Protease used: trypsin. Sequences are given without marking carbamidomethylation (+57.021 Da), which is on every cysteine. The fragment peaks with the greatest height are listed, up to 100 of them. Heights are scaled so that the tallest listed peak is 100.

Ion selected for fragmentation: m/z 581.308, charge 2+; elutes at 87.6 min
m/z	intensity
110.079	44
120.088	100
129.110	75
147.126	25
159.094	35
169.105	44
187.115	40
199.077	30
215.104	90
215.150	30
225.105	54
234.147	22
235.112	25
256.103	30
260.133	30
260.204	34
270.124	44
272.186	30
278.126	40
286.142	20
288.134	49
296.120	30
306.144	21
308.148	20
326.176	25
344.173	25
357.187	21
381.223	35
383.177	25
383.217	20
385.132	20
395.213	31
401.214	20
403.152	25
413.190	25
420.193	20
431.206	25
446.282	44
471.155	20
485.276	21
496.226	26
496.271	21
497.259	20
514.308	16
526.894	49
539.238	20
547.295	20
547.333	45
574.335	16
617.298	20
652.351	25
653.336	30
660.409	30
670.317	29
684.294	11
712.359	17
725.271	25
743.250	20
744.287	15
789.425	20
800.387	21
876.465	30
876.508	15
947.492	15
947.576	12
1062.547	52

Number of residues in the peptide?
The peptide has 10 residues.

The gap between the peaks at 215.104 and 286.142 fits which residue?
A residue mass of 71.037, that of alanine (A), matches the observed gap of 71.038.

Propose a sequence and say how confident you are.
VDASEITWLK
ID confidence: 99%

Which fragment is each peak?
159.094 → immonium W
187.115 → a2
215.104 → b2
260.204 → y2
286.142 → b3
401.214 → int(ITW)
403.152 → int(DASE)
446.282 → y3
514.308 → int(ITWL)
547.333 → y4
660.409 → y5
789.425 → y6
876.465 → y7
947.492 → y8
1062.547 → y9

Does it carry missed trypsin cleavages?
No missed cleavages.

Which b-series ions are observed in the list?
b2 and b3.

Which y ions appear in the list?
y2, y3, y4, y5, y6, y7, y8 and y9.

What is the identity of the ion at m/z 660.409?
The annotation at m/z 660.409 is y5, which stands for the last 5 residues (ITWLK), charge 1+.